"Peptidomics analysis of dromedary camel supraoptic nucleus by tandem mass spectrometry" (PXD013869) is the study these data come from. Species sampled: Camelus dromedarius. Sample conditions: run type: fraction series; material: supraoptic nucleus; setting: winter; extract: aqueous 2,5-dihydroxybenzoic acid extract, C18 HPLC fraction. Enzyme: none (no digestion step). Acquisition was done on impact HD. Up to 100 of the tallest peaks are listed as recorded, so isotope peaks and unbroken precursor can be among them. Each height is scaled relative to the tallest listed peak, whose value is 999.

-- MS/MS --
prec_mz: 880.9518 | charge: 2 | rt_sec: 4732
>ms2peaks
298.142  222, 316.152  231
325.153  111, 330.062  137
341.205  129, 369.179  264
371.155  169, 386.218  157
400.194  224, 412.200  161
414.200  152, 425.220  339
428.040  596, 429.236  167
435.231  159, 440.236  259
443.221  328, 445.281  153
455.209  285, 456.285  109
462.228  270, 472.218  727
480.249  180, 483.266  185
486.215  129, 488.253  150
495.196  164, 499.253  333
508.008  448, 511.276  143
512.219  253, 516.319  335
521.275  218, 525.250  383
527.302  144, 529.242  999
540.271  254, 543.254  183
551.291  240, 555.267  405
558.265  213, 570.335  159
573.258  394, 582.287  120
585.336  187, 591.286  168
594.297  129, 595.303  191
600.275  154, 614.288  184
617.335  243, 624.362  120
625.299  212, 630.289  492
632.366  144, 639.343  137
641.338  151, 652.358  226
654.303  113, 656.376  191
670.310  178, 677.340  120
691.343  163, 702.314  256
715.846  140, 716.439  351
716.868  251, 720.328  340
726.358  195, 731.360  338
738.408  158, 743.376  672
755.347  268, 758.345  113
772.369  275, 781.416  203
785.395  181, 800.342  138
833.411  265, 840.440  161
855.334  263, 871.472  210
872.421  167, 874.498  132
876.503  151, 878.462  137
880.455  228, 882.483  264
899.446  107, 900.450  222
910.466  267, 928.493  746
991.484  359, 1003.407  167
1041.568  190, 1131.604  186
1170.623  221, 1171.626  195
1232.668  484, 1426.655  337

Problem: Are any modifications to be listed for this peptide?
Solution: Modifications to report: none.

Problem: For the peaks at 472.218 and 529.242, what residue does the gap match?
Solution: They sit 57.024 apart, and that matches glycine (G) (residue mass 57.021).

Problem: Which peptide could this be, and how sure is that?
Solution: ESVFQELGKLTGPNNQ - very high

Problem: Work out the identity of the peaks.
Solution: 298.142 = b3-H2O; 316.152 = b3; 472.218 = y4; 512.219 = y5-NH3; 529.242 = y5; 591.286 = b5; 630.289 = y6; 641.338 = y12-NH3^2+; 702.314 = b6-H2O; 720.328 = b6; 743.376 = y7; 833.411 = b7; 871.472 = y8; 872.421 = b8-H2O; 928.493 = y9; 1041.568 = y10; 1131.604 = b10; 1170.623 = y11; 1171.626 = y11 isotope; 1232.668 = b11

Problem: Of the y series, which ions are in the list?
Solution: y4, y5, y6, y7, y8, y9, y10 and y11.

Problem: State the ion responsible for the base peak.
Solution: What appears at m/z 529.242 is y5, namely the last 5 residues (GPNNQ), charge 1+.

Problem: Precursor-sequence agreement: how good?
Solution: The expected m/z is 880.9443, making the error +8.5 ppm.

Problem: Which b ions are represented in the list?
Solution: b3, b5, b6, b7, b10 and b11.